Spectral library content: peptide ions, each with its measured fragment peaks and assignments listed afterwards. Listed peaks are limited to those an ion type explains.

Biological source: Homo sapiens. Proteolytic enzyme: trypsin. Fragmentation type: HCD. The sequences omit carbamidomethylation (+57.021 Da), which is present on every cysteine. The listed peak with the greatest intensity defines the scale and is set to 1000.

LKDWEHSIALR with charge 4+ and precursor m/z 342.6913
1. 110.072;465 immonium H
2. 157.134;126 int(IA-CO)
3. 158.092;183 y1-NH3
4. 159.092;122 immonium W
5. 175.119;835 y1
6. 185.129;48 int(IA)
7. 225.099;55 int(HS)
8. 249.098;145 int(EH-H2O)
9. 267.109;56 int(EH)
10. 271.177;124 y2-NH3
11. 274.119;61 int(DW-CO)
12. 288.203;792 y2
13. 302.114;98 int(DW)
14. 339.706;106 y6-H2O++
15. 348.711;114 y6++
16. 359.241;1000 y3
17. 405.203;155 b6++
18. 439.712;137 b7-H2O++
19. 448.720;111 b7++
20. 449.219;126 b7++ isotope
21. 472.324;238 y4
22. 506.272;41 y8++
23. 554.782;110 y9-H2O++
24. 559.356;518 y5
25. 568.217;97 int(DWEH)
26. 696.415;118 y6
Est. probability: 99%

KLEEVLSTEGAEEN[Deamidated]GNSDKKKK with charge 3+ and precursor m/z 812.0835
1. 101.108;48 a1
2. 102.056;93 immonium E
3. 129.103;1000 y1-H2O
4. 130.087;66 y1-NH3
5. 147.113;85 y1
6. 224.176;65 b2-H2O
7. 242.187;106 b2
8. 257.198;28 y2-H2O
9. 259.094;26 int(EE)
10. 266.203;27 y4++
11. 275.208;99 y2
12. 371.230;62 b3
13. 372.177;23 int(LEE)
14. 385.293;23 y3-H2O
15. 403.305;73 y3
16. 443.760;66 y8-H2O++
17. 452.765;456 y8++
18. 500.272;54 b4
19. 510.279;120 y9++
20. 531.398;90 y4
21. 574.802;46 y10++
22. 599.342;132 b5
23. 639.323;48 y11++
24. 703.350;66 y13++
25. 703.852;77 y13++ isotope
26. 712.423;139 b6
27. 799.456;26 b7
28. 806.080;459 parent-H2O+++
29. 806.413;743 parent-NH3+++
30. 818.397;54 y15++
31. 852.908;23 y16-H2O++
32. 861.913;125 y16++
33. 904.521;80 y8
34. 909.446;62 y17-H2O++
35. 918.454;165 y17++
36. 967.990;110 y18++
37. 968.491;155 y18++ isotope
38. 1019.552;168 y9
39. 1029.542;27 b9
40. 1032.512;92 y19++
41. 1080.517;64 b20++
42. 1081.027;118 b20++ isotope
43. 1086.568;26 b10
44. 1088.024;48 y20-H2O++
45. 1097.033;336 y20++
46. 1144.562;26 b21++
47. 1145.070;131 y21-NH3++
48. 1148.593;70 y10
49. 1153.576;264 y21++
50. 1157.604;80 b11
51. 1277.632;46 y11
52. 1286.650;27 b12
53. 1530.717;82 b14
Est. probability: 99%

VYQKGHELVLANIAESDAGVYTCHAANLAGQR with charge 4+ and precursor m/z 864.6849
1. 136.076;413 immonium Y
2. 175.119;323 y1
3. 186.087;169 int(AN)
4. 200.140;277 int(NI-CO)
5. 228.134;224 int(NI)
6. 235.144;794 a2
7. 263.139;371 b2
8. 299.172;433 int(LAN)
9. 360.199;365 y3
10. 391.198;280 b3
11. 421.710;536 b7++
12. 431.235;431 y4
13. 478.252;453 b8++
14. 527.788;473 b9++
15. 549.268;154 y10++
16. 584.331;517 b10++
17. 619.848;488 b11++
18. 658.364;355 y6
19. 676.871;461 b12++
20. 681.320;459 y12++
21. 713.374;165 b6
22. 729.400;473 y7
23. 759.365;429 y14++
24. 794.883;512 y15++
25. 800.435;708 y8
26. 842.421;254 b7
27. 895.913;437 y17++
28. 896.416;526 y17++ isotope
29. 937.497;504 y9
30. 955.501;252 b8
31. 960.435;502 y18++
32. 987.452;174 y19-NH3++
33. 995.955;827 y19++
34. 1054.568;586 b9
35. 1097.526;488 y10
36. 1167.657;209 b10
37. 1198.573;768 y11
38. 1238.696;204 b11
39. 1344.617;146 y12-NH3
40. 1361.634;1000 y12
41. 1363.658;238 y26-NH3++
Est. probability: 99%

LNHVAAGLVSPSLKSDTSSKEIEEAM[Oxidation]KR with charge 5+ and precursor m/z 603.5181
1. 157.097;229 int(SP-CO)
2. 175.119;289 y1
3. 185.091;196 int(SP)
4. 187.107;185 int(VS)
5. 280.165;94 int(PSL-H2O)
6. 298.176;104 int(PSL)
7. 365.193;365 b3
8. 464.260;235 b4
9. 521.285;163 y4
10. 535.299;213 b5
11. 586.327;108 y5-CH4SO
12. 606.336;153 b6
13. 628.326;96 int(PSLKSD)
14. 635.363;94 a7
15. 646.329;118 b7-NH3
16. 650.328;158 y5
17. 652.330;163 y17+++
18. 652.662;264 y17+++ isotope
19. 663.356;1000 b7
20. 684.681;479 y18+++
21. 712.859;103 y12++
22. 713.690;630 y19+++
23. 715.373;214 y6-CH4SO
24. 748.448;147 a8
25. 776.441;752 b8
26. 779.371;300 y6
27. 781.888;180 y14-CH4SO++
28. 813.886;493 y14++
29. 828.460;164 y7-CH4SO
30. 845.939;107 y15-CH4SO++
31. 875.512;131 b9
32. 877.934;181 y15++
33. 892.456;151 y7
34. 934.481;119 y16++
35. 957.502;140 y8-CH4SO
36. 1021.501;188 y8
37. 1026.525;160 y18++
Est. probability: 99%